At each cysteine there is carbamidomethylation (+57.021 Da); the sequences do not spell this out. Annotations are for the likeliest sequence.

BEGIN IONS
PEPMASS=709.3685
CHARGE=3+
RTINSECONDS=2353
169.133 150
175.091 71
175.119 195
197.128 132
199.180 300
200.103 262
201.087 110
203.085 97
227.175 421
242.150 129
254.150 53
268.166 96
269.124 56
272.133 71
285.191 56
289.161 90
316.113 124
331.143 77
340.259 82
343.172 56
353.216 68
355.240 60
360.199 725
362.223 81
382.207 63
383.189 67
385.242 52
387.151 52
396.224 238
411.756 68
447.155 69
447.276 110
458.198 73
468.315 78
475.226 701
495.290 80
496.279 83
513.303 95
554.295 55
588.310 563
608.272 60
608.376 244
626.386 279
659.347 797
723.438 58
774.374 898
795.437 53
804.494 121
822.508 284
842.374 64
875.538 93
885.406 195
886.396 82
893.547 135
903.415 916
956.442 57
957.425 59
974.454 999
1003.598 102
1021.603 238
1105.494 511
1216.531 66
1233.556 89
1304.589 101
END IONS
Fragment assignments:
169.13,internal PV-CO
175.09,internal MA-CO
175.12,y1
197.13,internal PV
199.18,a2
200.10,internal AQ
201.09,internal AE
203.09,internal MA
227.18,b2
242.15,internal LQ
268.17,internal PVA
272.13,y2-NH3
289.16,y2
316.11,internal AED
331.14,internal AQM
340.26,b3
343.17,y3-NH3
360.20,y3
387.15,internal AEDA
396.22,internal PVAQ
447.16,internal MAED
458.20,y4-NH3
468.32,b4
475.23,y4
588.31,y5
608.27,y11-H2O 2+
608.38,b6-H2O
626.39,b6
659.35,y6
723.44,b7
774.37,y7
804.49,b8-H2O
822.51,b8
875.54,b9-H2O
885.41,y8-H2O
886.40,y8-NH3
893.55,b9
903.42,y8
956.44,y9-H2O
957.43,y9-NH3
974.45,y9
1003.60,b10-H2O
1021.60,b10
1105.49,y10
1216.53,y11-NH3
1233.56,y11
1304.59,y12
Likeliest peptide: ILLQGTPVAQMAEDAIDANR, very high
Monoisotopic mass: 2125.0838 Da; Precursor error: -0.0 ppm; Explained intensity: 91%; Backbone bonds with an ion: 17 of 19; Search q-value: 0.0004; Observed mass: 2125.084 Da; Order not fixed by the main ion series: G5-T6

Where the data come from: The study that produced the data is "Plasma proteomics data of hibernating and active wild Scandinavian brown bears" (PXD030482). Sample source (organism): Ursus arctos arctos. The protease here was trypsin. Instrument: Q Exactive HF (fragmentation by HCD).